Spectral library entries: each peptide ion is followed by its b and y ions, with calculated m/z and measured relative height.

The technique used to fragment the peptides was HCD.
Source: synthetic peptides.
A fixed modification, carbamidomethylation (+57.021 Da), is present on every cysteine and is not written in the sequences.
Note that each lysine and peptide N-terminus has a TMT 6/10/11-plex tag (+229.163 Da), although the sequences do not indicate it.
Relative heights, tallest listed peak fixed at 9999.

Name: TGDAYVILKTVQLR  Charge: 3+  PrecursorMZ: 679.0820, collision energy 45
175.119,6298 (y1)
288.203,1100 (y2)
331.218,1500 (b1)
388.239,700 (b2)
416.262,1000 (y3)
487.321,500 (y6++)
503.266,9999 (b3)
515.330,900 (y4)
543.863,600 (y7++)
574.303,7099 (b4)
600.406,700 (y8++)
616.378,1899 (y5)
649.940,300 (y9++)
710.434,800 (b9++)
731.471,200 (y10++)
737.367,7900 (b5)
760.958,500 (b10++)
766.990,600 (y11++)
810.492,300 (b11++)
836.435,4499 (b6)
853.014,300 (y13++)
931.064,300 (b13++)
949.519,1600 (b7)
973.636,900 (y6)
1062.603,600 (b8)
1086.720,900 (y7)
1199.804,1000 (y8)
1298.872,400 (y9)

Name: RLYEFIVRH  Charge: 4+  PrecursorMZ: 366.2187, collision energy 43
156.077,9999 (y1)
193.639,6498 (b1++)
250.181,2199 (b2++)
312.178,2800 (y2)
331.713,3401 (b3++)
386.271,1899 (b1)
396.234,5800 (b4++)
411.246,5200 (y3)
469.768,600 (b5++)
499.355,1000 (b2)
524.330,1300 (y4)
662.419,1600 (b3)
671.399,300 (y5)
791.461,2099 (b4)
938.530,200 (b5)

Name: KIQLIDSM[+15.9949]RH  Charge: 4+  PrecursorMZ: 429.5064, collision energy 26
156.077,800 (y1)
273.626,1800 (y4++)
294.218,100 (b1++)
312.178,200 (y2)
331.140,400 (y5++)
350.760,1400 (b2++)
387.682,200 (y6++)
414.789,7699 (b3++)
459.213,200 (y3)
471.331,9999 (b4++)
520.650,800 (b9+++)
527.873,800 (b5++)
546.245,900 (y4)
585.387,2300 (b6++)
661.272,2300 (y5)
774.356,200 (y6)

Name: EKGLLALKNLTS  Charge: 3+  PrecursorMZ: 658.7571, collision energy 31
207.098,1053 (y2)
358.739,1579 (b2++)
359.213,1053 (b1)
387.250,1316 (b3++)
443.792,7371 (b4++)
500.334,9999 (b5++)
535.852,8952 (b6++)
592.394,4476 (b7++)
771.023,1053 (b8++)
791.482,1316 (y5)
808.529,790 (y11++)
828.045,527 (b9++)
884.587,527 (b10++)
904.567,1053 (y6)
975.604,1579 (y7)
1088.688,527 (y8)

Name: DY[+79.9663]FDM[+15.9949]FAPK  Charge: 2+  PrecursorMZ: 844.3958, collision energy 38
345.197,1999 (b1)
376.276,1899 (y1)
473.328,9999 (y2)
544.366,1800 (y3)
588.227,800 (b2)
691.434,700 (y4)
735.295,500 (b3)
838.469,200 (y5)
850.322,3501 (b4)
997.358,300 (b5)
1144.426,300 (b6)
1215.463,300 (b7)